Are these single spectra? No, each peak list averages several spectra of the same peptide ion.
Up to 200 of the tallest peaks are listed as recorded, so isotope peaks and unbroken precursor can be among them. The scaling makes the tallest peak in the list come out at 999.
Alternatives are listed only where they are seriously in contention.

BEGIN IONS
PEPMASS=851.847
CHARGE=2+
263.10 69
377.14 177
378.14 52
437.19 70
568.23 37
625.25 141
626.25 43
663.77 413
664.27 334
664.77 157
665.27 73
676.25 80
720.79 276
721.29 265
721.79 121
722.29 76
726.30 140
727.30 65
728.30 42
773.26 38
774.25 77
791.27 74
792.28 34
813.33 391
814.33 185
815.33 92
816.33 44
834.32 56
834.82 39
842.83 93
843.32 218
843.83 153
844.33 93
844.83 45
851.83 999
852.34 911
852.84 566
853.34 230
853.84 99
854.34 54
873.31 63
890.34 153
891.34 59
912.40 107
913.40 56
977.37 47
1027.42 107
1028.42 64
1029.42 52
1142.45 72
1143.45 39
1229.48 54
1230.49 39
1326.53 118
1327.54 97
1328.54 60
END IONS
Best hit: FDNPSDDVSTGMMMR - 0.99
PTMs: none
Formula: C68H107N19O26S3
Matched intensity: 97%
Backbone bonds with an ion: 11 of 14
What each peak is: 263.10: b2, 377.14: b3, 378.14: b3+i, 437.19: y3, 568.23: y4, 625.25: y5, 626.25: y5+i, 663.77: y12^2, 664.27: y12^2+i, 664.77: y12^2+2i, 665.27: y12^2+3i, 676.25: b6, 720.79: y13^2, 721.29: y13^2+i, 721.79: y13^2+2i, 722.29: y13^2+3i, 726.30: y6, 727.30: y6+i, 728.30: y6+2i, 773.26: b7-H2O, 774.25: b7-NH3, 791.27: b7, 792.28: b7+i, 813.33: y7, 814.33: y7+i, 815.33: y7+2i, 816.33: y7+3i, 842.83: precursor-H2O^2, 843.32: precursor-NH3^2, 843.83: precursor-NH3^2+i, 844.33: precursor-NH3^2+2i, 844.83: precursor-NH3^2+3i, 851.83: precursor^2, 852.34: precursor^2+i, 852.84: precursor^2+2i, 853.34: precursor^2+3i, 873.31: b8-NH3, 890.34: b8, 891.34: b8+i, 912.40: y8, 913.40: y8+i, 977.37: b9, 1027.42: y9, 1028.42: y9+i, 1029.42: y9+2i, 1142.45: y10, 1143.45: y10+i, 1229.48: y11, 1230.49: y11+i, 1326.53: y12, 1327.54: y12+i, 1328.54: y12+2i

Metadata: This sample is of Zea mays origin. Ion dissociation was performed by CID.